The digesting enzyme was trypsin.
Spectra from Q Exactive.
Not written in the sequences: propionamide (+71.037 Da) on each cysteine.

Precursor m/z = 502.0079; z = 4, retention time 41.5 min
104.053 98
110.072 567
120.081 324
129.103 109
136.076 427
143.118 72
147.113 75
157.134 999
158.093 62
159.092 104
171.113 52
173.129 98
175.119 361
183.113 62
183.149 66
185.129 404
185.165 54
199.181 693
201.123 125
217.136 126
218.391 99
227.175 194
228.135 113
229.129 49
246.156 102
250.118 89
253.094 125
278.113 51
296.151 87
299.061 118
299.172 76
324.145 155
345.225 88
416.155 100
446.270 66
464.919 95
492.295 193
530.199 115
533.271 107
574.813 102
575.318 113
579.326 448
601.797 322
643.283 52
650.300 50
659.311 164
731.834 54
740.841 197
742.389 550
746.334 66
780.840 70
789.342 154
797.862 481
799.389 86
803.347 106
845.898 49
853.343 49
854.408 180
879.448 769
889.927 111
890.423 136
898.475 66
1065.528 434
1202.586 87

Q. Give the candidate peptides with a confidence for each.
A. ILALNYDHWHYSFVAR
Conf.: very strong
Close rivals: none in contention

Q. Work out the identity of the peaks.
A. 110.072 [imm(H)] | 120.081 [imm(F)] | 136.076 [imm(Y)] | 143.118 [internal VA-28] | 157.134 [internal LA-28] | 158.093 [y1-17] | 159.092 [imm(W)] | 171.113 [internal VA] | 175.119 [y1] | 185.129 [internal LA] | 199.181 [a2] | 227.175 [b2] | 228.135 [internal LN] | 229.129 [y2-17] | 246.156 [y2] | 250.118 [internal NY-28] | 253.094 [internal DH] | 278.113 [internal NY] | 296.151 [internal HW-28] | 299.172 [internal ALN] | 324.145 [internal HW] | 345.225 [y3] | 416.155 [internal YDH] | 492.295 [y4] | 530.199 [internal NYDH] | 533.271 [y8^2+] | 579.326 [y5] | 601.797 [y9^2+] | 650.300 [y10-18^2+] | 659.311 [y10^2+] | 731.834 [y11-18^2+] | 740.841 [y11^2+] | 742.389 [y6] | 797.862 [y12^2+] | 845.898 [y13-17^2+] | 854.408 [y13^2+] | 879.448 [y7] | 889.927 [y14^2+] | 890.423 [y14^2+ isotope] | 1065.528 [y8] | 1202.586 [y9]

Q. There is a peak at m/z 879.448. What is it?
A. At m/z 879.448 the ion is y7, which denotes the last 7 residues (HYSFVAR), charge 1+.

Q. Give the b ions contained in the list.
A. b2.